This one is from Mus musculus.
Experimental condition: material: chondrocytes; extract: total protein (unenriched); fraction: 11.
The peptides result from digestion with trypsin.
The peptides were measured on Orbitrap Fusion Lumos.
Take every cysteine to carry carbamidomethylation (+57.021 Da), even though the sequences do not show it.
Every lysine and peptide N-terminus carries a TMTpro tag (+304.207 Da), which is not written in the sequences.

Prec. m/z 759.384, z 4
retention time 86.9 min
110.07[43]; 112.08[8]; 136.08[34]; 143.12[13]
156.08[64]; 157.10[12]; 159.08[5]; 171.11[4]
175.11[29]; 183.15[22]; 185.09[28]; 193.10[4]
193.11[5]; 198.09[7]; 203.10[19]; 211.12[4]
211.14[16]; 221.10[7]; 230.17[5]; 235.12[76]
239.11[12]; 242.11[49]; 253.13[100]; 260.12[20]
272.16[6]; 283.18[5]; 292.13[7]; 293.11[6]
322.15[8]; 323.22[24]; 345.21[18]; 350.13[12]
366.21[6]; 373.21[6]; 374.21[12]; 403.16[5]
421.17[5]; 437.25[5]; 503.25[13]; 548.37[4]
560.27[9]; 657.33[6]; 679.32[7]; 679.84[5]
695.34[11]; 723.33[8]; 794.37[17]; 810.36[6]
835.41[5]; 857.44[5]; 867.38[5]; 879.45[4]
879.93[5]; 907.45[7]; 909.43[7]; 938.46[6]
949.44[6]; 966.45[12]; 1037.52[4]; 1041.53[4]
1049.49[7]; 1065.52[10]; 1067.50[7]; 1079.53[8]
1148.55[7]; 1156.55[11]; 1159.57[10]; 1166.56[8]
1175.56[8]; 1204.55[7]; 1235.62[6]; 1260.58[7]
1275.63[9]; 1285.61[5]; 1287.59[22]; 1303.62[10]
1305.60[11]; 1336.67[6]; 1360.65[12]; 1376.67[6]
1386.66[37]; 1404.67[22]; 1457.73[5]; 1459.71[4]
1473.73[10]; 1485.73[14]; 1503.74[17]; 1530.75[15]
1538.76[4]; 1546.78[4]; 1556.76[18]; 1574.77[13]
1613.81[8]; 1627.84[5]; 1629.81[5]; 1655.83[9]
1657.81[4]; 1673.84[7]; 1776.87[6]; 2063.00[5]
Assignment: TTGIVMDSGDGVTHTVPIYEGYALPH - strong
Theoretical neutral mass: 3033.5078 Da | Matched intensity: 35% | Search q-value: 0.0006 | Specificity: one end was not made by the enzyme
Peak annotations: {"110.07": "imm(H)", "136.08": "imm(Y)", "156.08": "y1+", "235.12": "y2-H2O+", "253.13": "y2+", "272.16": "internal TGI", "292.13": "internal GYA", "350.13": "internal YEG", "366.21": "y3+", "374.21": "internal PIY", "421.17": "internal EGYA", "437.25": "y4+", "503.25": "internal PIYE", "560.27": "internal PIYEG", "657.33": "y6+", "723.33": "internal PIYEGY", "879.93": "b15-H2O++", "949.44": "y8+", "1159.57": "y10+", "1538.76": "b13+", "1657.81": "b14-H2O+", "1776.87": "b15+"}